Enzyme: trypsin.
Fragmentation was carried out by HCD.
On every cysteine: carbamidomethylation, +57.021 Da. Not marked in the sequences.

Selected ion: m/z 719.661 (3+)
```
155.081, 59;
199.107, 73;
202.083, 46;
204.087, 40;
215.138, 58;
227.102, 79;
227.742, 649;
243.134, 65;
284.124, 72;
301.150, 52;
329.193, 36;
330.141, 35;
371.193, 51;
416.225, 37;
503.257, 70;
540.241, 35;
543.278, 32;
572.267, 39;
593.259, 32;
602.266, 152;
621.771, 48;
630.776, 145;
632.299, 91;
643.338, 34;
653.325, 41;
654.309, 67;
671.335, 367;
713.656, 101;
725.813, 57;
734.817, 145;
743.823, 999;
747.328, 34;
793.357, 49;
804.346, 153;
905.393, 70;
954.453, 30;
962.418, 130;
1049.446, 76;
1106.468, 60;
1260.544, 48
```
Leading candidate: LEQSNVPEGPGSGTGDESSGPR
P(correct): 0.99
Mods: none
Molecular formula: C86H137N27O38
Calculated mass: 2155.9618 Da
Intensity explained: 82%
Bond coverage: 16 of 21
Measured neutral mass: 2155.961 Da
Peak identities:
```
155.081, 59 "internal-GP";
199.107, 73 "internal-PE-CO";
202.083, 46 "internal-SN";
204.087, 40 "unknown";
215.138, 58 "a2";
227.102, 79 "internal-PE";
227.742, 649 "unknown";
243.134, 65 "b2";
284.124, 72 "internal-PEG";
301.150, 52 "internal-SNV";
329.193, 36 "y3";
330.141, 35 "internal-QSN";
371.193, 51 "b3";
416.225, 37 "y4";
503.257, 70 "y5";
540.241, 35 "unknown";
543.278, 32 "unknown";
572.267, 39 "b5";
593.259, 32 "y13-H2O++";
602.266, 152 "y13++";
621.771, 48 "y14-H2O++";
630.776, 145 "y14++";
632.299, 91 "y6";
643.338, 34 "a6";
653.325, 41 "b6-H2O";
654.309, 67 "b6-NH3";
671.335, 367 "b6";
713.656, 101 "prec-H2O+++";
725.813, 57 "unknown";
734.817, 145 "y16-H2O++";
743.823, 999 "y16++";
747.328, 34 "y7";
793.357, 49 "y17++";
804.346, 153 "y8";
905.393, 70 "y9";
954.453, 30 "b9";
962.418, 130 "y10";
1049.446, 76 "y11";
1106.468, 60 "y12";
1260.544, 48 "y14"
```